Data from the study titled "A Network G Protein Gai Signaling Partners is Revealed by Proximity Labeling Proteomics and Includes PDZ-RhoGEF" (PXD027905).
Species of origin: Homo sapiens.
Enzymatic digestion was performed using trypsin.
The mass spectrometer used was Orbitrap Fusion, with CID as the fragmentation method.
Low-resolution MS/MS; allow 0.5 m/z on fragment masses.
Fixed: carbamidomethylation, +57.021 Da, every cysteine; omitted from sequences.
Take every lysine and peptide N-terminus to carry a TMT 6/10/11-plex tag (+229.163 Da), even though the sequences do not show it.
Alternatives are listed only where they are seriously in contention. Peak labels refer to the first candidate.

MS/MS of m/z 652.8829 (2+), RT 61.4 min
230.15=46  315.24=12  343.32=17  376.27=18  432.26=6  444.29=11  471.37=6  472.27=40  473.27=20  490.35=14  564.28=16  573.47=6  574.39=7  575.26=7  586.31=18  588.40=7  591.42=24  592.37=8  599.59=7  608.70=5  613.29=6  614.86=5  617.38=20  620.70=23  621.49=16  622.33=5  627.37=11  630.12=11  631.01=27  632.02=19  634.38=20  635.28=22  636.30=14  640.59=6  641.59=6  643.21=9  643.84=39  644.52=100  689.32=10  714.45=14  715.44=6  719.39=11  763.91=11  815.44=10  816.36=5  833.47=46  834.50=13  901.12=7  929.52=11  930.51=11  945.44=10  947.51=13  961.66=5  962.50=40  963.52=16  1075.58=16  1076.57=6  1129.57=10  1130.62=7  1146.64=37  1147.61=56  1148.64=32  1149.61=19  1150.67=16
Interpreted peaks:
315.24  a(1)
343.32  b(1)
376.27  y(1)
444.29  a(2)
472.27  b(2)
490.35  y(2)
573.47  y(3)-H2O
574.39  y(3)-NH3
586.31  b(3)
591.42  y(3)
592.37  y(3) isotope
643.84  parent-H2O++
714.45  b(4)
715.44  b(4) isotope
719.39  y(4)
815.44  b(5)
833.47  y(5)
834.50  y(5) isotope
929.52  b(6)
945.44  y(6)-NH3
962.50  y(6)
963.52  y(6) isotope
Peptide matches:
#1 IENQTNK [secure]
Chemical formula: C50[13C]8H99N13[15N]2O18; Precursor mass error: +0.8 ppm; Bond coverage: 6 of 6; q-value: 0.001; Protein: Activating transcription factor 7-interacting protein 1 (ATF7IP, Q6VMQ6); Taxon: Homo sapiens; Observed mass: 1303.751 Da; Order not fixed by the main ion series: none